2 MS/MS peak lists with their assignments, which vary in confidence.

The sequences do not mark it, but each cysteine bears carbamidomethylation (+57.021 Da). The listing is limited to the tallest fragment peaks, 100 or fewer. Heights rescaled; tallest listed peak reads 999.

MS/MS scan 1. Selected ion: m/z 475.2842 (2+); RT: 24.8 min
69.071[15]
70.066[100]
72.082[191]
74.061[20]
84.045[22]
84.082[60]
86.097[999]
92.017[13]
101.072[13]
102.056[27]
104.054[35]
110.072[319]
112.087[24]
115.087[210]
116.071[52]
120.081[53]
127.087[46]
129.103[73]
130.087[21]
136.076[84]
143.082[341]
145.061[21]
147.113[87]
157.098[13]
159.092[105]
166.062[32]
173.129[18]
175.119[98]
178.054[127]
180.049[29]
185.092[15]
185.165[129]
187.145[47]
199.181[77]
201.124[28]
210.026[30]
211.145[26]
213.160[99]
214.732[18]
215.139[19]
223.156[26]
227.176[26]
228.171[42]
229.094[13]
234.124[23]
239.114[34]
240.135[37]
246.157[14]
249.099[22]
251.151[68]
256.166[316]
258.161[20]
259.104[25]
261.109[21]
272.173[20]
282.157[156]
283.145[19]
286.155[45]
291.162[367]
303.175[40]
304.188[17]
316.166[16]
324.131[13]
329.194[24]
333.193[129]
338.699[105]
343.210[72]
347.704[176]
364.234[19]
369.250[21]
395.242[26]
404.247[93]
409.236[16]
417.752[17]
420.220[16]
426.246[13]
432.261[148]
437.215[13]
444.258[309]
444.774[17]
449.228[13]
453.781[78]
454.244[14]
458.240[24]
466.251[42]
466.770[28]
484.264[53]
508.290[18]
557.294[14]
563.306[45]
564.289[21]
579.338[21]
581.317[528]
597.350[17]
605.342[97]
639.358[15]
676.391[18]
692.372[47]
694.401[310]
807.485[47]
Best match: [+43.0058]-VLLSRYR
Confidence: 75%
Other contenders: none close
Precursor neutral mass: 948.554 Da
Peak assignments: Imm-L/I = 86.10 | y4 = 581.32 | y4²⁺ = 291.16 | b1 = 143.08 | b2 = 256.17 | y5 = 694.40 | a1 = 115.09 | Imm-V = 72.08 | y5²⁺ = 347.70 | y4-H2O²⁺ = 282.16 | y5-H2O²⁺ = 338.70 | y1 = 175.12 | y6²⁺ = 404.25 | Imm-Y = 136.08 | int(LL-CO) = 199.18 | y6 = 807.49 | y4-H2O = 563.31 | a2 = 228.17 | int(LS) = 201.12 | precursor-NH3²⁺ = 466.77 | y6-H2O²⁺ = 395.24 | int(LL) = 227.18 | Imm-R-NH3 = 112.09 | y4-NH3 = 564.29 | b3 = 369.25 | int(LS-CO) = 173.13 | y5-H2O = 676.39

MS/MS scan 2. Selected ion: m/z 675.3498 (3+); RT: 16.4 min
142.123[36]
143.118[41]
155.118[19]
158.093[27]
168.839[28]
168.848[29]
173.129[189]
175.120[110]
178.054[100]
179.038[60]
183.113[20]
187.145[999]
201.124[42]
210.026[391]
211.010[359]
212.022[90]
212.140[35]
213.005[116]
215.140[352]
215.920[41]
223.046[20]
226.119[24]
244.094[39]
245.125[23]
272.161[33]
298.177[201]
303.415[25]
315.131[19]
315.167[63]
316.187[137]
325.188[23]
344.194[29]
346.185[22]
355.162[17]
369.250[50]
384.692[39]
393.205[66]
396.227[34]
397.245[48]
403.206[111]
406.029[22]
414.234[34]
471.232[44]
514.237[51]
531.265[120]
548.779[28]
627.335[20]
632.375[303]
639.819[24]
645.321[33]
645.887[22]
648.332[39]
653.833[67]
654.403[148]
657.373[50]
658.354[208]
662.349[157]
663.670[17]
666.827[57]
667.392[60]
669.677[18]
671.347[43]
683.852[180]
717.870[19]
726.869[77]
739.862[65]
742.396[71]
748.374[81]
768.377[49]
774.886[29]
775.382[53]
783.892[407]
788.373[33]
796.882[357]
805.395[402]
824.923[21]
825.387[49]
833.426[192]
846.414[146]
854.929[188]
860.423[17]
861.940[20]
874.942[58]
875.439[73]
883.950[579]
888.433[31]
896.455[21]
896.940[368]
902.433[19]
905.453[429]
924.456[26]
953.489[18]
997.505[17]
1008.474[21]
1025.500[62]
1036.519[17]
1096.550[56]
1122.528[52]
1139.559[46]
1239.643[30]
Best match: TLTVNEARPQEPR[+0.9840]QGGGGR
Confidence: 45%
Other contenders: TLTVNEARPQEPRQ[+0.9840]GGGGR (30%)
Precursor neutral mass: 2023.028 Da
Peak assignments (best match): a2 = 187.15 | y17²⁺ = 905.45 | y15²⁺ = 805.40 | y15-NH3²⁺ = 796.88 | b2 = 215.14 | b3-H2O = 298.18 | int(TV-CO) = 173.13 | y16²⁺ = 854.93 | y13²⁺ = 683.85 | y16-NH3²⁺ = 846.41 | b3 = 316.19 | y6 = 531.27 | y5 = 403.21 | y1 = 175.12 | y14²⁺ = 748.37 | y8²⁺ = 393.21 | y14-NH3²⁺ = 739.86 | int(TVN) = 315.17 | y11-NH3 = 1122.53 | y6-NH3 = 514.24 | y8-NH3 = 768.38 | b4-H2O = 397.25 | y11 = 1139.56 | int(NEAR) = 471.23 | int(TV) = 201.12 | y12²⁺ = 648.33 | y8-NH3²⁺ = 384.69 | int(NE) = 244.09 | b17-NH3²⁺ = 888.43 | b11 = 1239.64 | y1-NH3 = 158.09 | int(PQ) = 226.12 | y12-NH3²⁺ = 639.82 | y4 = 346.19 | y17-H2O²⁺ = 896.46 | int(TV-H2O) = 183.11 | int(NEA) = 315.13 | y18-NH3²⁺ = 953.49 | precursor-NH3³⁺ = 669.68 | int(PQE) = 355.16

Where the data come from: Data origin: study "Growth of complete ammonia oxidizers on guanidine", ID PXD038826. Organism of origin: Candidatus Nitrospira inopinata. Peptides were generated by digestion with trypsin. Instrument: Q Exactive HF (fragmentation by HCD).